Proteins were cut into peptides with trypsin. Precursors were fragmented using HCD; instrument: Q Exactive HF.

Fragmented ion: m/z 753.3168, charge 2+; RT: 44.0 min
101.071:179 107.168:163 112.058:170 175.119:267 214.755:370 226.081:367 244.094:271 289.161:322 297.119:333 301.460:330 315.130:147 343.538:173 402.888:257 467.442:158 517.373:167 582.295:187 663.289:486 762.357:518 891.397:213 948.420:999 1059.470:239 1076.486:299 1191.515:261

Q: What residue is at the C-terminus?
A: It is arginine (R).

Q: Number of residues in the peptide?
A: 13 residues.

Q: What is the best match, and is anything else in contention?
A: {"ENADQGEVNMENR": "99%"}

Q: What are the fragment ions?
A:
y1	175.119
y2	289.161
y5	663.289
y6	762.357
y7	891.397
y8	948.420
y9	1076.486
y10	1191.515
b2	244.094
b3	315.130
b2-H2O	226.081
b3-H2O	297.119
Imm-Q	101.071

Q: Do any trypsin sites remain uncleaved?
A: None.